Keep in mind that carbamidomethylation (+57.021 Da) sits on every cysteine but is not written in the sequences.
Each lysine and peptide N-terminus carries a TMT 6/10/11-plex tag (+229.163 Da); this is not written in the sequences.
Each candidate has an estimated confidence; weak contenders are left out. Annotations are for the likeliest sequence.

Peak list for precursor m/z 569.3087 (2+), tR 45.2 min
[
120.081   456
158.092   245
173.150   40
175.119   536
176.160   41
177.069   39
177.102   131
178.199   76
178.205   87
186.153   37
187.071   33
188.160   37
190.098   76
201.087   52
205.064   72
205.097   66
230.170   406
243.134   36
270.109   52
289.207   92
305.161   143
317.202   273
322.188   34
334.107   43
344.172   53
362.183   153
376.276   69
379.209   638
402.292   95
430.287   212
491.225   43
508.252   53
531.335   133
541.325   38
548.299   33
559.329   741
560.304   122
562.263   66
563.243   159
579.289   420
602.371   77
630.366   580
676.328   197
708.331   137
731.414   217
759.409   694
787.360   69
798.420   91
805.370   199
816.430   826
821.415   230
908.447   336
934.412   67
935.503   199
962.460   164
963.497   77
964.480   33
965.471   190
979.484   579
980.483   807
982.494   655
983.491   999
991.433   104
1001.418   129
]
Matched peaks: 120.081 F immonium; 158.092 y1-NH3; 175.119 y1; 177.102 int GF-CO; 187.071 int EG; 201.087 int EA; 205.097 int GF; 230.170 intact tag; 243.134 int LE; 289.207 a1; 305.161 y2-NH3; 317.202 b1; 322.188 y2; 362.183 y3-NH3; 379.209 y3; 402.292 a2; 430.287 b2; 491.225 y4-NH3; 508.252 y4; 531.335 a3; 559.329 b3; 560.304 precursor-H2O^2; 562.263 y5-NH3; 579.289 y5; 602.371 a4; 630.366 b4; 708.331 y6; 731.414 a5; 759.409 b5; 798.420 b6-H2O; 816.430 b6; 821.415 y7; 935.503 a7; 963.497 b7
Peptide call: SLEAEGFR [firm, 99%]
Mods: only the fixed ones
Molecular formula: C47[13C]4H81N12[15N]O16
Calculated monoisotopic mass: 1136.6029 Da
Intensity explained: 60%
Backbone bonds with an ion: 7 of 7
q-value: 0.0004
Protein's organism: Mus musculus
Measured neutral mass: 1136.603 Da
Order not shown by the fragments: none

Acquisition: Sample source (organism): Mus musculus. Conditions of this sample: run type: fraction series; material: liver; genotype: Hlcs floxed; time: 24 h fasted; tmt mix: eGFP-injected control and iCre-injected Hlcs liver knockout; fraction: 20. Cleavage enzyme: trypsin. The mass spectrometer used was Orbitrap Fusion Lumos, with HCD as the fragmentation method.